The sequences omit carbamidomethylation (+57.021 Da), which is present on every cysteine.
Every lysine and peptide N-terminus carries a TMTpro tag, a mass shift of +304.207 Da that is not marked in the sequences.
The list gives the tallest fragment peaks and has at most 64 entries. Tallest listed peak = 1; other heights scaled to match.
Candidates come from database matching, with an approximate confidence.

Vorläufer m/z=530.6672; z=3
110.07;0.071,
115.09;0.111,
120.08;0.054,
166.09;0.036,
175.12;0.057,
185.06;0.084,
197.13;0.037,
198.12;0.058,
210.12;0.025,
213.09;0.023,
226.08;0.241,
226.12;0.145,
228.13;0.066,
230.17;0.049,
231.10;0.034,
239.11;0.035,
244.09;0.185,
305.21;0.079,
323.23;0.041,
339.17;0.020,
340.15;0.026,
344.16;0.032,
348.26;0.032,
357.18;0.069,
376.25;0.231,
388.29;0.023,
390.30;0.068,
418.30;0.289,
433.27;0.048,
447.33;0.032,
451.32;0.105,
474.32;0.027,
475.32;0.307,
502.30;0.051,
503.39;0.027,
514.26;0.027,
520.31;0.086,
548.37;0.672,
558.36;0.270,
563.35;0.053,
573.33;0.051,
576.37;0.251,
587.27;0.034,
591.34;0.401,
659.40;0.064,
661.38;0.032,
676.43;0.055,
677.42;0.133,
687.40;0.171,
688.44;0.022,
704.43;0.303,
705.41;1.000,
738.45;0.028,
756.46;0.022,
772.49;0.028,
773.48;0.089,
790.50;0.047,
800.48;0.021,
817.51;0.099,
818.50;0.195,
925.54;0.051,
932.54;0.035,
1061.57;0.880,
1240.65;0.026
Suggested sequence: QSAILPQPK
Certainty: 0.99
PTMs: only the fixed ones
Calculated monoisotopic mass: 1588.9798 Da
Bond coverage: 8 of 8
Measured neutral mass: 1588.980 Da
Fragment ions: 451.32: y1+, 548.37: y2+, 676.43: y3+, 773.48: y4+, 433.27: b1+, 520.31: b2+, 591.34: b3+, 704.43: b4+, 817.51: b5+, 659.40: y3-NH3+, 756.46: y4-NH3+, 502.30: b2-H2O+, 573.33: b3-H2O+, 687.40: b4-NH3+, 800.48: b5-NH3+, 563.35: a3+, 305.21: cleaved tag

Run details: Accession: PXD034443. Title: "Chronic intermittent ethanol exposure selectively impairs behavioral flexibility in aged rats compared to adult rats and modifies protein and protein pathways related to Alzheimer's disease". The specimen is from Rattus norvegicus. Conditions of this sample: material: hippocampus; time: young adult (8 weeks old at start); tmt mix: ethanol gavage and water gavage rats; fraction: 11. The digest was prepared with trypsin. The peptides were measured on Q Exactive HF.